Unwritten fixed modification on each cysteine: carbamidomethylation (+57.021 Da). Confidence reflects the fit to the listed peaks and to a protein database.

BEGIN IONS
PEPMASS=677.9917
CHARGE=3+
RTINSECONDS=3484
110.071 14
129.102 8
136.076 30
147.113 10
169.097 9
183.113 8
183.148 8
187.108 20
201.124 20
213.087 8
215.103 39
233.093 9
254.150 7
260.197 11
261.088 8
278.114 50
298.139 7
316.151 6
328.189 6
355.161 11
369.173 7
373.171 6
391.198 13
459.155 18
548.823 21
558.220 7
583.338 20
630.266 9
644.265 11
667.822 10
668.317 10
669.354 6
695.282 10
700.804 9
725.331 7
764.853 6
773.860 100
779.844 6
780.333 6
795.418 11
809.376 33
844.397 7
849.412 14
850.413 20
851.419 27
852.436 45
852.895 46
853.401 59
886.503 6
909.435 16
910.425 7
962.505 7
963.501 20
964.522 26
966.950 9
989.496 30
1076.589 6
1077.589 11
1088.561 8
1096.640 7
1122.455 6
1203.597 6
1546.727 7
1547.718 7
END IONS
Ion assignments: 110.07 (immonium H), 129.10 (y1-H2O), 147.11 (y1), 169.10 (internal-AP), 183.11 (internal-IS-H2O), 187.11 (a2), 201.12 (internal-IS), 213.09 (internal-PD), 215.10 (b2), 260.20 (y2), 298.14 (internal-DIS-H2O), 316.15 (internal-DIS), 328.19 (b3), 459.16 (internal-PDMD), 558.22 (internal-PDMDV), 583.34 (y4), 667.82 (y11++), 695.28 (internal-PDMDVH), 725.33 (b14++), 764.85 (y13-H2O++), 773.86 (y13++), 795.42 (y6), 809.38 (y14++), 852.44 (y7), 852.90 (y15++), 853.40 (y15++ iso1), 909.44 (y16++), 966.95 (y17++), 989.50 (y8), 1088.56 (y9), 1203.60 (y10), 1546.73 (y13), 1547.72 (y13 iso1)
Likeliest peptide: VDISAPDMDVHGPDWHLK
Confidence: 99%
Other contenders: none in contention
Modifications: none; Precursor error: +0.6 ppm; Share of listed intensity explained: 61%; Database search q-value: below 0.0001; Species: Mus musculus

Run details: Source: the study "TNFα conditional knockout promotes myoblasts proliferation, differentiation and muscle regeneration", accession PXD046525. Source species: Mus musculus. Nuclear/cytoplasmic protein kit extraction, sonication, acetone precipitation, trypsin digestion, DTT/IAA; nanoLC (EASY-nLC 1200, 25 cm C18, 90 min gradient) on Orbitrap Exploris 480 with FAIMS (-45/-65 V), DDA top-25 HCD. Sample details: material: primary myoblasts; genotype: floxed control (Tnf flox); time: 2 days differentiation; extract: nuclear protein fraction. enzyme=trypsin. Fragmentation was carried out by HCD, with Orbitrap Exploris 480 as the instrument.